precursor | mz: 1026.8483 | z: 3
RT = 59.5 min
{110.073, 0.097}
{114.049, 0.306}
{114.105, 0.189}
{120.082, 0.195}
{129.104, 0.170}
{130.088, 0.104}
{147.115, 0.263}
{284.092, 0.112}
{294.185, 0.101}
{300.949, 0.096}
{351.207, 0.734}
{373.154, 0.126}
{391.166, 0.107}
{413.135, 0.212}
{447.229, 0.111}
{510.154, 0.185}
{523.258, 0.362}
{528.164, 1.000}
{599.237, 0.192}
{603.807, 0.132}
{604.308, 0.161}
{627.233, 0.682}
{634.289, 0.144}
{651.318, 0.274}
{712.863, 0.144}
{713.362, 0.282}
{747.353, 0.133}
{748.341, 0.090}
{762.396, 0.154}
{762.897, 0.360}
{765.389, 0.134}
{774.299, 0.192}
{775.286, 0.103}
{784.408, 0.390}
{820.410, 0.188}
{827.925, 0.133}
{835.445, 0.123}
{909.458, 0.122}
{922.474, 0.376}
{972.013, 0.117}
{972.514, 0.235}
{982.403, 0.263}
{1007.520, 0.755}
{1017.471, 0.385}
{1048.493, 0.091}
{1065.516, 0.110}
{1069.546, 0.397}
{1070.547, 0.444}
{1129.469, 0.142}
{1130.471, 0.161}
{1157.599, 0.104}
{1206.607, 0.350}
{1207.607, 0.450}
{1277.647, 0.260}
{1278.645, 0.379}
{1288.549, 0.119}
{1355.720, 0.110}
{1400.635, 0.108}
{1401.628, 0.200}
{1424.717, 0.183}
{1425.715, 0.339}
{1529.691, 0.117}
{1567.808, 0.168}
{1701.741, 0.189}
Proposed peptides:
#1 EFNFNISNVPVYSPNAIAEHSMIQ[Deamidated]LSR (confidence 55%)
Annotation: 1007.52: y(18)(2+), 784.41: y(14)(2+), 972.51: y(8), 120.08: immonium F, 1567.81: y(14), 747.35: b(6)-H2O, 827.93: y(15)(2+), 373.15: b(3)-H2O, 835.45: y(7), 909.46: y(16)(2+), 1065.52: b(9), 391.17: b(3), 1157.60: y(21)(2+), 110.07: immonium H, 1048.49: b(9)-NH3, 748.34: b(6)-NH3

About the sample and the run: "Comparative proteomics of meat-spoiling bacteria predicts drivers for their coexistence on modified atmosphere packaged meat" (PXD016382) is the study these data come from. The sample: material: bacterial cells; medium: meat simulation medium; time: exponential growth phase. The proteins were cleaved with trypsin. Precursors were fragmented using HCD; instrument: Q Exactive HF-X.